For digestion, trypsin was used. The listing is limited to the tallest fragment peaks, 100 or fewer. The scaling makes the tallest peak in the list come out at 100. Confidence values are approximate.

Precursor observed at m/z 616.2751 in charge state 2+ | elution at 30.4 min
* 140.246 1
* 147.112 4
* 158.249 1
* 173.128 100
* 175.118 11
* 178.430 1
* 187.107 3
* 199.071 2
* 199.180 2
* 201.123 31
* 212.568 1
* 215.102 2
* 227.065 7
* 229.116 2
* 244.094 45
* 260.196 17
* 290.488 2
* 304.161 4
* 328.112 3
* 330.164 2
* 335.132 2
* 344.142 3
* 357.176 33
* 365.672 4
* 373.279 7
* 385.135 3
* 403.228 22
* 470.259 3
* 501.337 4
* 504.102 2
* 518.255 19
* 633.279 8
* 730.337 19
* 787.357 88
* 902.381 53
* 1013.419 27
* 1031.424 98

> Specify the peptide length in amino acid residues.
A total of 11 residues.

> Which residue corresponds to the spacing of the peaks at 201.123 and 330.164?
The observed gap, 129.041, agrees with the residue mass of glutamate (E), 129.043.

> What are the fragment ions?
y1	175.12
y2	304.16
y3	403.23
y4	518.26
y5	633.28
y6	730.34
y6^2	365.67
y7	787.36
y8	902.38
y9	1031.42
b2	201.12
b3	330.16
y9-H2O	1013.42
a2	173.13
int DV-CO	187.11
int DV	215.10
int VE	229.12
int PDD	328.11
int VED	344.14
int DGPD	385.14

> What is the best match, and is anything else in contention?
TVEDGPDDVER 99%